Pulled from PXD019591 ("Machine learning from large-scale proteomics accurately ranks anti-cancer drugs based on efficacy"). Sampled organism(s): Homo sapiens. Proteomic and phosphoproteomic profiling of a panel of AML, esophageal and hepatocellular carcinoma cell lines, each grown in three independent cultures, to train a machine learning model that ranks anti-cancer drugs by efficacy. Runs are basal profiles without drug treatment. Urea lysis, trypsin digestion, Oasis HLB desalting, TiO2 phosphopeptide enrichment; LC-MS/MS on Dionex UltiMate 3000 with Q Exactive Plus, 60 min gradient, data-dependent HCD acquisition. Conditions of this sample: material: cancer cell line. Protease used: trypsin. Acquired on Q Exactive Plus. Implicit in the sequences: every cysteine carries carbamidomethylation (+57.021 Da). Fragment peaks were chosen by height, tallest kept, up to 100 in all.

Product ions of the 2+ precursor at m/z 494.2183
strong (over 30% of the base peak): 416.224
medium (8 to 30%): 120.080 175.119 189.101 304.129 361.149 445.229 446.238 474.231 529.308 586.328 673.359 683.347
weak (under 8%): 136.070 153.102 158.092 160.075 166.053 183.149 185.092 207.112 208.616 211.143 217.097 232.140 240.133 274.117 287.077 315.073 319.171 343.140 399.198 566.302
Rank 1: FS(+79.97)SSVPQR
Probability: 90%
Molecular formula: C39H63N12O16P
Precursor error: -0.2 ppm
Share of listed intensity explained: 30%
Protein: Nik-related protein kinase (NRK, Q7Z2Y5)
Protein positions: 803-810
Taxon: Homo sapiens
Residues whose order the peaks leave open: F1-S2, S4-Q7
Peak assignments:
y_5: 586.328
p-H3PO4²⁺: 445.229
y_6: 673.359
imm(F): 120.080
y_1: 175.119
b_3-H3PO4: 304.129
b_2: 315.073
a_2: 287.077
b_2-H3PO4: 217.097
y_1-NH3: 158.092